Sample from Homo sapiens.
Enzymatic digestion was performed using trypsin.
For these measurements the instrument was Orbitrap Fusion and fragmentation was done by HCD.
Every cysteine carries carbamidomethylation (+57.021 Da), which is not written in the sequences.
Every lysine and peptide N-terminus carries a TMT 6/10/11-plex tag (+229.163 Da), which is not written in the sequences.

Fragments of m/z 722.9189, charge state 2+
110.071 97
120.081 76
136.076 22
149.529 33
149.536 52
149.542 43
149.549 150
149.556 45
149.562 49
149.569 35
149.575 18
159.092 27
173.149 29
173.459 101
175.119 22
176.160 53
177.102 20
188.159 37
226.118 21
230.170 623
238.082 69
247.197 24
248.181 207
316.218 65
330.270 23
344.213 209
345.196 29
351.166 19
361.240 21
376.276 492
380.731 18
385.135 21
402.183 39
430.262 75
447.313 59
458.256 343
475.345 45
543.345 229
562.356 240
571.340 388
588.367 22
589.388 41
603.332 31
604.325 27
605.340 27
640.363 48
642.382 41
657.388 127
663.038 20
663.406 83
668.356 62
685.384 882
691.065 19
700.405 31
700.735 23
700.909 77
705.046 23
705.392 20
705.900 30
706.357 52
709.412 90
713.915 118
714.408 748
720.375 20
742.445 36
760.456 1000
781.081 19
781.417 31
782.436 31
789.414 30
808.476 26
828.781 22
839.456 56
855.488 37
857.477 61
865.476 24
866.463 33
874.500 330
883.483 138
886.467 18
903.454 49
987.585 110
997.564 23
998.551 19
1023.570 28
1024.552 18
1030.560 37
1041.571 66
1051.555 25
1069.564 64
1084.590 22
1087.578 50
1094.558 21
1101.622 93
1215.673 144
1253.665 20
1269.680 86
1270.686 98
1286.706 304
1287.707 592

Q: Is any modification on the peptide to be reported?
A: No modification to report.

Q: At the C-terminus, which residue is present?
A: Lysine, K.

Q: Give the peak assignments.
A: 159.092 -> imm(W), 230.170 -> whole tag, 316.218 -> a1, 344.213 -> b1, 376.276 -> y1, 380.731 -> y4 2+, 430.262 -> a2, 458.256 -> b2, 543.345 -> a3, 562.356 -> y2, 571.340 -> b3, 657.388 -> a4, 663.406 -> y3, 668.356 -> b4-NH3, 685.384 -> b4, 713.915 -> precursor-H2O 2+, 714.408 -> precursor-NH3 2+, 742.445 -> y4-H2O, 760.456 -> y4, 782.436 -> b5, 855.488 -> a6, 857.477 -> y5-NH3, 865.476 -> b6-H2O, 866.463 -> b6-NH3, 874.500 -> y5, 883.483 -> b6, 987.585 -> y6, 1041.571 -> a7, 1051.555 -> b7-H2O, 1069.564 -> b7, 1084.590 -> y7-NH3, 1101.622 -> y7

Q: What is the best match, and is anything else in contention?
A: NNLNPTWK (near certain, 99%)

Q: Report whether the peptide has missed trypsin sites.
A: None.

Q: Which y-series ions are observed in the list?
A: y1, y2, y3, y4, y5, y6 and y7.

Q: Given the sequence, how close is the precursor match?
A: The calculated value is m/z 722.9193, and the resulting error is -0.5 ppm.

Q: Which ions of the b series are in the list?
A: b1, b2, b3, b4, b5, b6 and b7.